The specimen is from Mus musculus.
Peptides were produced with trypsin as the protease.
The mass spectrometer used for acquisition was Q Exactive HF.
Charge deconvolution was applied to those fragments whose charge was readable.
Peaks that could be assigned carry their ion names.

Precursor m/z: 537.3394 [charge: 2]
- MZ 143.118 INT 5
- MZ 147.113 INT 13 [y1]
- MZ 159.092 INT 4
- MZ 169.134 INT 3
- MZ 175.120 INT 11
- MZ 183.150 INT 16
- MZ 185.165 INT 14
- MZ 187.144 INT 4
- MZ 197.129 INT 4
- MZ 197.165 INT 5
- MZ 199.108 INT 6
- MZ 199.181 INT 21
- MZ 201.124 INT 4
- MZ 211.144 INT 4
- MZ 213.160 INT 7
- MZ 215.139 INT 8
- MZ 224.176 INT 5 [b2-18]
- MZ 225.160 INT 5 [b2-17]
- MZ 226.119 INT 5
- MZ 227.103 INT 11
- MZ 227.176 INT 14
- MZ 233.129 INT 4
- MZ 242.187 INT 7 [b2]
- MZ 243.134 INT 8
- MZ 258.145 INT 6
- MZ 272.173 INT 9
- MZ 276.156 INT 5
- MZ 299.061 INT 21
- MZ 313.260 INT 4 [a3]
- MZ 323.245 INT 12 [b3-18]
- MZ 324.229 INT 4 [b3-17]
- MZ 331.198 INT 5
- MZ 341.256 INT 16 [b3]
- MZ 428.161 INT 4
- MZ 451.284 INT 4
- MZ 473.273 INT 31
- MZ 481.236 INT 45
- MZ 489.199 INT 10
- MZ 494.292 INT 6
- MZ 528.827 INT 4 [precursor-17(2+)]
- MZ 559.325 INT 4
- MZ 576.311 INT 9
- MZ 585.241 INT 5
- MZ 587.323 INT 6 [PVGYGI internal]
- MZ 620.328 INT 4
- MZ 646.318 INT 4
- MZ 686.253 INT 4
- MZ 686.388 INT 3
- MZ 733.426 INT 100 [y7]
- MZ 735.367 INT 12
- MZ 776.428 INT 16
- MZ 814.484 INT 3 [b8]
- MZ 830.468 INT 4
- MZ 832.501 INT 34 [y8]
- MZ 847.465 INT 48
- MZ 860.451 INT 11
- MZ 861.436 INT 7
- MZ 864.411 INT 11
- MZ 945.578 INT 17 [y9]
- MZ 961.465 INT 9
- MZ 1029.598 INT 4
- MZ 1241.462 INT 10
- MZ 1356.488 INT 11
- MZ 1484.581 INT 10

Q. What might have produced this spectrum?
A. KLVPVGYGIK
Match confidence: confident
Runners-up: none

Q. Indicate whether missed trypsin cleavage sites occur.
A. Uncut after K1; total 1.

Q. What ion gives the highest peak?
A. Ion y7 is the peak at m/z 733.426: the last 7 residues (PVGYGIK), charge 1+.

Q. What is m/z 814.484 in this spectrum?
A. At m/z 814.484 the ion is b8, which denotes the first 8 residues (KLVPVGYG), charge 1+.

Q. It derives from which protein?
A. Elongation factor 1-beta (Eef1b, O70251), residues 176 to 185; the same sequence is also encoded elsewhere (other genes: 1).